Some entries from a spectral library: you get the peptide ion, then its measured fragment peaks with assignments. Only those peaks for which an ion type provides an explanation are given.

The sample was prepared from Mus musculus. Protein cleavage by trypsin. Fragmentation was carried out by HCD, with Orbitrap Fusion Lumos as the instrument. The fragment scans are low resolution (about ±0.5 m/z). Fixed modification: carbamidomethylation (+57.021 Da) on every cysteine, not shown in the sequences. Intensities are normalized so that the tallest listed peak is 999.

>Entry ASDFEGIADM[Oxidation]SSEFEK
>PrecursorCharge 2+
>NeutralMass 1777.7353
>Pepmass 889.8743
MZ | Relative intensity | ion
:--- | :--- | :---
1059.35 | 999 | y9
1229.47 | 591 | y11
159.11 | 378 | b2
1230.45 | 359 | y11 isotope
1060.32 | 338 | y9 isotope
988.30 | 265 | y8
1358.52 | 223 | y12
147.09 | 193 | y1
274.07 | 180 | b3
393.14 | 140 | a4
1172.46 | 131 | y10
423.16 | 129 | y3
726.15 | 123 | y6
720.26 | 122 | b7
532.15 | 114 | b5-H2O
1173.43 | 103 | y10 isotope
Conf.: 99%